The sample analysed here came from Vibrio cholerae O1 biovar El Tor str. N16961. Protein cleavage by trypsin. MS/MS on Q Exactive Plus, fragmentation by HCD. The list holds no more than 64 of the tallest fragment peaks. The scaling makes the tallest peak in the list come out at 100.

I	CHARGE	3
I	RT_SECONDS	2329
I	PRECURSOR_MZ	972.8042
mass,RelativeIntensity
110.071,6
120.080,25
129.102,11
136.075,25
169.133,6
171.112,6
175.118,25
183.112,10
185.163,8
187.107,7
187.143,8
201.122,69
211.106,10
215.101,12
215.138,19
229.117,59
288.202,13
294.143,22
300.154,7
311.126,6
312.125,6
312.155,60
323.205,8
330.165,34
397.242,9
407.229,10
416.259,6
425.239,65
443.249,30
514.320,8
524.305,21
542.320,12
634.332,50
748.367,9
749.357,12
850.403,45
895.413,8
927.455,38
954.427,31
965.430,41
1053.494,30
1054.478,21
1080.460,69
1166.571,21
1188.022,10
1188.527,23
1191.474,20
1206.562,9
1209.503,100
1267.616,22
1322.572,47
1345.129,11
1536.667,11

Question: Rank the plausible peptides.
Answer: EVTLVAEM[+15.9949]IHQLDVIEDDTDSMQIR
P(correct): 99%

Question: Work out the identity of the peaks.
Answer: 110.07 immonium H; 171.11 internal-VA; 175.12 y1; 187.11 internal-DV-28; 187.14 internal-TL-28; 201.12 a2; 211.11 b2-18; 215.10 internal-DV; 215.14 internal-TL; 229.12 b2; 288.20 y2; 300.15 internal-VAE; 312.16 b3-18; 330.17 b3; 416.26 y3; 425.24 b4-18; 443.25 b4; 514.32 a5; 524.31 b5-18; 542.32 b5; 634.33 y5; 748.37 b13^2+; 749.36 y6; 850.40 y7; 965.43 y8; 1080.46 y9; 1191.47 y10-18; 1209.50 y10; 1267.62 b11; 1322.57 y11; 1536.67 y13

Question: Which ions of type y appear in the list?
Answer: y1, y2, y3, y5, y6, y7, y8, y9, y10, y11 and y13.

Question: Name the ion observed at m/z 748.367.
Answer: m/z 748.367 corresponds to b13^2+, i.e. the first 13 residues (EVTLVAEMIHQLD), charge 2+.